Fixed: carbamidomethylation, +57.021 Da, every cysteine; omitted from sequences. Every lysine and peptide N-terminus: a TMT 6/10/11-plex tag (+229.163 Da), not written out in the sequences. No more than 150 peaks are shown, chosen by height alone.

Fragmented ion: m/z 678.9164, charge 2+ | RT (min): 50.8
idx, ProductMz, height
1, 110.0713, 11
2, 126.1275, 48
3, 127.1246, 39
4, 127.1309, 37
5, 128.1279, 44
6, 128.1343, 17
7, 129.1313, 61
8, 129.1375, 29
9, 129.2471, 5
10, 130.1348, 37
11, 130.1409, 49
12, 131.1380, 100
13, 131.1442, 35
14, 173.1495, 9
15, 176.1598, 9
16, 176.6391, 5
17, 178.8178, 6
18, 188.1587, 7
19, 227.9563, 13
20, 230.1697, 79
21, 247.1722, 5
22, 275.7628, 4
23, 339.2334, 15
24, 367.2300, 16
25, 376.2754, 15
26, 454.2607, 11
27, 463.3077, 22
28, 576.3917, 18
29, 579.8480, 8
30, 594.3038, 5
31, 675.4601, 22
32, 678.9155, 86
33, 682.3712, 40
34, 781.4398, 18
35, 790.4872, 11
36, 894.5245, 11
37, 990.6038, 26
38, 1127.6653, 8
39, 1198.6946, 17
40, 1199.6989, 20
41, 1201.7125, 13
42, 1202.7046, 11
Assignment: HSIDVISK
Match confidence: 99%
Modifications: only the fixed ones
Elemental formula: C55[13C]8H107N13[15N]2O17
Mass error: +0.3 ppm
Explained intensity: 86%
Bonds covered: 7 of 7
Protein match: Apolipophorins (apolpp, Q9V496)
Neutral mass: 1355.818 Da
Assigned peaks:
ion	m/z
y1 +K	376.2754
y2 +S	463.3077
y3 +I	576.3917
y4 +V	675.4601
y5 +D	790.4872
y7 +SI	990.6038
b1 +H	367.2300
b2 +S	454.2607
b4 +ID	682.3712
b5 +V	781.4398
b6 +I	894.5245
a1	339.2334
precursor^2	678.9155
Imm-H	110.0713
tag ion	230.1697
reporter ion	126.1275
reporter ion	127.1246
reporter ion	127.1309
reporter ion	128.1279
reporter ion	128.1343
reporter ion	129.1313
reporter ion	129.1375
reporter ion	130.1348
reporter ion	130.1409
reporter ion	131.1380
reporter ion	131.1442

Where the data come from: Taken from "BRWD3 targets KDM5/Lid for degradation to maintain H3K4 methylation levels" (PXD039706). The sample was obtained from Drosophila melanogaster. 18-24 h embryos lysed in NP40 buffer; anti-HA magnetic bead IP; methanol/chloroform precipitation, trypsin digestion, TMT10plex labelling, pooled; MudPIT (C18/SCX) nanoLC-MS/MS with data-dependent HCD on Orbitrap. Recorded for this sample: material: embryos; time: 18-24 h after egg laying; extract: anti-HA immunoprecipitation; mixed conditions: BRWD3-HA IP and Oregon-R control IP, 3 replicates each. Digestion of the proteins employed trypsin. The peptide ions were fragmented by HCD; the mass spectrometer was Orbitrap Fusion.